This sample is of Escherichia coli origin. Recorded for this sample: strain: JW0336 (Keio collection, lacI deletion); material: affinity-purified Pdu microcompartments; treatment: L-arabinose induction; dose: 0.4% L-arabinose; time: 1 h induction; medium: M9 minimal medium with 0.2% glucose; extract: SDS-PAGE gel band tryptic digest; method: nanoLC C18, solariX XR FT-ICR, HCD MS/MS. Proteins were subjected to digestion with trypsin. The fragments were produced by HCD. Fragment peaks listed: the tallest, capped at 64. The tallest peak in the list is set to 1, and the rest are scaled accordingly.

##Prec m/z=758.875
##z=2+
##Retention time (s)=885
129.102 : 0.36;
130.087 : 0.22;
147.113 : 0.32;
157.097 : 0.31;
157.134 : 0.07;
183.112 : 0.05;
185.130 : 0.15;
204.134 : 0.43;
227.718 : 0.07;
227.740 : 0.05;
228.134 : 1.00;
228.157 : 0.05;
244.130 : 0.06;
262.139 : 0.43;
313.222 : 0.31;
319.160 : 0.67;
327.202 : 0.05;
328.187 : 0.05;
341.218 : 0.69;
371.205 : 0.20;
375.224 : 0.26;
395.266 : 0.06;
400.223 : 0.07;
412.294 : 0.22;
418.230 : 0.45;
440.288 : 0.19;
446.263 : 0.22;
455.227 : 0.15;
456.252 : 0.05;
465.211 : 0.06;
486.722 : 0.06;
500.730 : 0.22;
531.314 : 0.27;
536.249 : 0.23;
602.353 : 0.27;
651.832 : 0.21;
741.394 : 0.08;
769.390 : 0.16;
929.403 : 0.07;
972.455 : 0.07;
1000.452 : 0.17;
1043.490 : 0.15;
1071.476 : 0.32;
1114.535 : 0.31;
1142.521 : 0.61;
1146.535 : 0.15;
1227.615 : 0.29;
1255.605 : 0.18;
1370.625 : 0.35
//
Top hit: VDRPTAEC[Carbamidomethyl]AAALDK, 99%
PTMs: carbamidomethylation on C8; Formula: C62H105N19O23S; Cleavages seen: 9 of 13; Order not fixed by the main ion series: V1-D2, P4-E7
Ion assignments: {"b11": 1142.521, "y2": 262.139, "y1-H2O": 129.102, "b13": 1370.625, "b10": 1071.476, "y1": 147.113, "a11": 1114.535, "a12": 1227.615, "y3": 375.224, "b10^2": 536.249, "b9^2": 500.730, "y4": 446.263, "y1-NH3": 130.087, "y12^2": 651.832, "b3": 371.205, "b12": 1255.605, "b9": 1000.452, "b7": 769.390, "a10": 1043.490, "y11": 1146.535, "a9": 972.455, "b8": 929.403, "y2-H2O": 244.130, "b8^2": 465.211, "int. AAAL": 327.202}